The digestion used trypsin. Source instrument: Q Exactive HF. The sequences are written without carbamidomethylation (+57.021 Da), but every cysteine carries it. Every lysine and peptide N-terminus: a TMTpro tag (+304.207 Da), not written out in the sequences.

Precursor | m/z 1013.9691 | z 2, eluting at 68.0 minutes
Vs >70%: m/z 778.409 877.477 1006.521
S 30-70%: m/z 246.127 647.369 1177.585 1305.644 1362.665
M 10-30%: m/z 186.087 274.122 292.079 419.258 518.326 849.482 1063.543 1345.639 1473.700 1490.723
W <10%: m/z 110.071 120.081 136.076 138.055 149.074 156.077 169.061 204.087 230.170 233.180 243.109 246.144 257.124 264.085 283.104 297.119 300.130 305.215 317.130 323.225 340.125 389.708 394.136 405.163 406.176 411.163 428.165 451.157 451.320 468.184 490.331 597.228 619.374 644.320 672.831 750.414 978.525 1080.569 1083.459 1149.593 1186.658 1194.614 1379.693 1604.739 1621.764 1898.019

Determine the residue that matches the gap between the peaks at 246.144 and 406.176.
The difference is 160.032, which corresponds to cysteine (C) with carbamidomethylation, residue mass 160.031.

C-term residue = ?
Asparagine, i.e. N.

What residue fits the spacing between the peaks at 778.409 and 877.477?
Delta = 99.068; match: valine (V) (residue mass 99.068).

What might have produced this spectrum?
1) NVEMVEGNQGQMCIN - 99%

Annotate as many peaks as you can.
877.48	b5
778.41	b4
1006.52	b6
647.37	b3
1305.64	b9
1177.59	b8
1362.67	b10
246.13	internal-CI-28
1063.54	b7
292.08	internal-MC
518.33	b2
419.26	b1
274.12	internal-CI
1345.64	b10-17
1473.70	b11-17
1490.72	b11
186.09	internal-QG
849.48	a5
1621.76	b12
246.14	y2
750.41	a4
406.18	y3
305.22	whole tag
490.33	a2
978.53	a6
300.13	internal-GNQ
317.13	internal-GQM
1149.59	a8
405.16	internal-MCI
1604.74	b12-17
264.09	internal-MC-28
619.37	a3
243.11	internal-NQ